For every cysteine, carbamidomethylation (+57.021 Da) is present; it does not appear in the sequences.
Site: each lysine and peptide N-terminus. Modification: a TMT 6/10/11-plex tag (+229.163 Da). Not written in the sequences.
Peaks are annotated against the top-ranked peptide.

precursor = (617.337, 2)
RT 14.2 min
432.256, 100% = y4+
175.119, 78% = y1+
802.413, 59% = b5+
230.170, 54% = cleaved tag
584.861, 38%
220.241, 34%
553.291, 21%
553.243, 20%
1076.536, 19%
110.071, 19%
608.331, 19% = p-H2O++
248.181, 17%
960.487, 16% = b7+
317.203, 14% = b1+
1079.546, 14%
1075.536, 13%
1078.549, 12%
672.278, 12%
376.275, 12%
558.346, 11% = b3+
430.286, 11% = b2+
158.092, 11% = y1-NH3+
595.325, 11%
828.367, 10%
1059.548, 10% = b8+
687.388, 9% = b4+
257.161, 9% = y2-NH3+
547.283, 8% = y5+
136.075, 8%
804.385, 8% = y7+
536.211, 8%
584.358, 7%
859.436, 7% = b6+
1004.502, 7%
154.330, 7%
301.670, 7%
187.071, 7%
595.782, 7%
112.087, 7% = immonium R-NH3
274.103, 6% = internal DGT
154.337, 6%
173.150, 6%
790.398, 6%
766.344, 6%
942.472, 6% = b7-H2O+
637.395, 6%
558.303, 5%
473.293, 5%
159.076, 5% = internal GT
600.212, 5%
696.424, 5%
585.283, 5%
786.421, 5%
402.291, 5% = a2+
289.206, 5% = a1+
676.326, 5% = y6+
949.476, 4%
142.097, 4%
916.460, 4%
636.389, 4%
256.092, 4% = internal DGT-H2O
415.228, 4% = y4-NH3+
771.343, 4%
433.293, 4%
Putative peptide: SLQEDGTVR - 99%
Mods: only the fixed ones
Calculated mass: 1232.6564 Da
Intensity explained: 54%
Bond coverage: 8 of 8
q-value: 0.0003
Peptide ends: one end was not made by the enzyme
Stretches of unproven order: none

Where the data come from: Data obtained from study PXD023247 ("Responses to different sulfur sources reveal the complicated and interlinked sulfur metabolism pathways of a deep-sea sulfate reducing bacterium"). The material is from Oceanidesulfovibrio marinus. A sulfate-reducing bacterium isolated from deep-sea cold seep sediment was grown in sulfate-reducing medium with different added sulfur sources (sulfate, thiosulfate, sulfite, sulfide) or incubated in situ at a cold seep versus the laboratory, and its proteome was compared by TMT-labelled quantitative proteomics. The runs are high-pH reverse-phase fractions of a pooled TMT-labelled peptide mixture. Sample details: run type: fraction series; strain: CS1; material: cells. The sample was digested using trypsin. Fragment spectra were generated by HCD and measured on Q Exactive Plus.